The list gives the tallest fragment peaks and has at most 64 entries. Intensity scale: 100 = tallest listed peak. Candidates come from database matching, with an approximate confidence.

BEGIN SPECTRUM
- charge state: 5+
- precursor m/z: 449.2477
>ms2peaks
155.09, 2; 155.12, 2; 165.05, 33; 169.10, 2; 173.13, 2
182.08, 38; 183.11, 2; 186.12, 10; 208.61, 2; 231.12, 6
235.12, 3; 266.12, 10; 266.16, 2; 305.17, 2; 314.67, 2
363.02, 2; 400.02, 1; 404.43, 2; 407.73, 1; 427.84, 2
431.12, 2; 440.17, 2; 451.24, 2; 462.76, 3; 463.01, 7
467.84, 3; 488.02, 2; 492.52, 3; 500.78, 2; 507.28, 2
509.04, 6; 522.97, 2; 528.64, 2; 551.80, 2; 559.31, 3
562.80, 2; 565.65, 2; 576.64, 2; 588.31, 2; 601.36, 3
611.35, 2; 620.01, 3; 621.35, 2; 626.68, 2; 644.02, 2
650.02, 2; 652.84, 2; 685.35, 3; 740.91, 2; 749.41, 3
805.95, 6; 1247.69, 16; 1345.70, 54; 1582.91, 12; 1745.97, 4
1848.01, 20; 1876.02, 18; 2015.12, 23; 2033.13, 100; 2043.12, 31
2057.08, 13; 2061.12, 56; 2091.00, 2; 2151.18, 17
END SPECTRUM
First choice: GKHQPHKVTQYKKGKDSLY, 99%
Modified residues: none; Mass error: +0.1 ppm; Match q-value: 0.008; Precursor neutral mass: 2241.202 Da; Order taken from the database: G1-K2, H3-Q4, K7-T9, Q10-Y11, K12-K15, D16-S17
Labelled peaks:
169.10  b2-NH3
182.08  y1
186.12  b2
305.17  b3-H2O
451.24  b4
507.28  b9^2+
562.80  b10-NH3^2+
565.65  y14^3+
650.02  b17^3+
652.84  b11^2+
685.35  b6
1745.97  b15
2033.13  a18
2043.12  b18-H2O
2057.08  y17
2061.12  b18

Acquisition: Species: Homo sapiens. Sample details: material: leukemic blasts; clinical group: acute myeloid leukemia; extract: MHC class I peptides. Protease treatment was omitted before the peptides were measured. Recorded on Q Exactive HF.